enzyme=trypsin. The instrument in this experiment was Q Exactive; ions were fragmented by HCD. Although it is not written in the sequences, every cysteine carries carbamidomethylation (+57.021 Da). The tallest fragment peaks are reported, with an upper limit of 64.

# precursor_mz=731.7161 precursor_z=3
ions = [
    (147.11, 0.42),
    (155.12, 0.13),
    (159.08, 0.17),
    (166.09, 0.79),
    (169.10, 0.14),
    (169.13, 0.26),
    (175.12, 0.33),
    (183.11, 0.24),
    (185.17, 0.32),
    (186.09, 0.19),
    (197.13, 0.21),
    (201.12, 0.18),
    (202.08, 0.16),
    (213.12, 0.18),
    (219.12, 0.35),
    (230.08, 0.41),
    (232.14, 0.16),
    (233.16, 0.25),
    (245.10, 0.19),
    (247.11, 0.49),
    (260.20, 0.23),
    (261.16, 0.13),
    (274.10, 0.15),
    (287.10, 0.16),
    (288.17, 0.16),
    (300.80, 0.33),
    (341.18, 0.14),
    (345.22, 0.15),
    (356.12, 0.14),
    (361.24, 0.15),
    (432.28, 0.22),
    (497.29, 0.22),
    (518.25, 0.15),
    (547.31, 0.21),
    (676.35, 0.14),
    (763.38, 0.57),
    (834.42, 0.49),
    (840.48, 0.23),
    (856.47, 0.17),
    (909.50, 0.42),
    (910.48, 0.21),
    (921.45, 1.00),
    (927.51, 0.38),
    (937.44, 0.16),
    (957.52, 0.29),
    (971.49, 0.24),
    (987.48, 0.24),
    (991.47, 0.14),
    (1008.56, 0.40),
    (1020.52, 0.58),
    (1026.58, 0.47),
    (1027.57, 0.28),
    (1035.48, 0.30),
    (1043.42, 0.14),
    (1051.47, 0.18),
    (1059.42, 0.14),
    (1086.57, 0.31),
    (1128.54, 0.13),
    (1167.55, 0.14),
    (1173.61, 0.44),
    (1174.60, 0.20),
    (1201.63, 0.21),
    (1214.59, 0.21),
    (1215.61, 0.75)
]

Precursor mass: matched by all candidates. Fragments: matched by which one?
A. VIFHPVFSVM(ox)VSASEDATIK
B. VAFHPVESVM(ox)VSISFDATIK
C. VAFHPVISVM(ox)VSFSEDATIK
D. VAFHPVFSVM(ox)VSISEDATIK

VIFHPVFSVM(ox)VSASEDATIK (A).

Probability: 99%
Identified fragments: y1+ (147.11), a2+ (185.17), y2+ (260.20), y3+ (361.24), y4+ (432.28), b4+ (497.29), y5+ (547.31), y6+ (676.35), y7+ (763.38), y8+ (834.42), b7+ (840.48), b8-H2O+ (909.50), y9+ (921.45), b8+ (927.51), b9-H2O+ (1008.56), y10+ (1020.52), b9+ (1026.58), y11+ (1167.55), b10+ (1173.61)